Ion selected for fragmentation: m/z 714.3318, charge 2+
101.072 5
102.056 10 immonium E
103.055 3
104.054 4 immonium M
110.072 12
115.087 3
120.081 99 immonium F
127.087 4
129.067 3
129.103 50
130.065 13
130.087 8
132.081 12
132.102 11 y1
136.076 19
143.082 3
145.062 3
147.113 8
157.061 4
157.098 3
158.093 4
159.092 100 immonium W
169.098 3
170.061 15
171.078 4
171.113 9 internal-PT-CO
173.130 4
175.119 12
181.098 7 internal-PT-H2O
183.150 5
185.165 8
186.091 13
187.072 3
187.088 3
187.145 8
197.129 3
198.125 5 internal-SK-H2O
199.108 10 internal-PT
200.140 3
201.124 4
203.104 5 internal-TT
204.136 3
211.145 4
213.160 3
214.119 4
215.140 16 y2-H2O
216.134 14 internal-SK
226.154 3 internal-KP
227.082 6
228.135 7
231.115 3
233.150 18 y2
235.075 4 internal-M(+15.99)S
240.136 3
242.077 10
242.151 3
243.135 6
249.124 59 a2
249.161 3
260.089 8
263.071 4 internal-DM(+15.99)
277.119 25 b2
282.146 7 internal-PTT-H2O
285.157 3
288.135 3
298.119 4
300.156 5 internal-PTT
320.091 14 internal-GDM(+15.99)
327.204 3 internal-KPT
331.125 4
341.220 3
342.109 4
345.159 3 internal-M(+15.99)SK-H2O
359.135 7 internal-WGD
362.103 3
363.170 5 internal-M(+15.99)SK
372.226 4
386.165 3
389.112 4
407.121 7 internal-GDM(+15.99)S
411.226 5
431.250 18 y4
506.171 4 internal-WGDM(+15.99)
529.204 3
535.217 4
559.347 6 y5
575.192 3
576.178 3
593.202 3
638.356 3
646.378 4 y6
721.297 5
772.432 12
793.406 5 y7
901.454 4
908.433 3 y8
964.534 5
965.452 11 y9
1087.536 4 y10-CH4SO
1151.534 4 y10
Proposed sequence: FEWGDM(+15.99)SKPTTL (prob. 0.99)
Molecular formula: C64H94N14O21S
Precursor mass error: +3.6 ppm
Backbone bonds with an ion: 9 of 11
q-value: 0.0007
Organism: Nitrospira moscoviensis
Measured neutral mass: 1426.649 Da
Cleavage: one end was not made by the enzyme
Residues whose order the peaks leave open: F1-E2, P9-T10

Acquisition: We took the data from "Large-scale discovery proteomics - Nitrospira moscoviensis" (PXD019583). Derived from Nitrospira moscoviensis. Sample conditions: strain: M-1; genome: NZ_CP011801.1; material: cells; medium: NOB mineral salts medium with nitrite; setting: membrane bioreactor, steady state; extract: membrane protein fraction (DDM solubilised). Digestion: trypsin. Spectrometer: Q Exactive.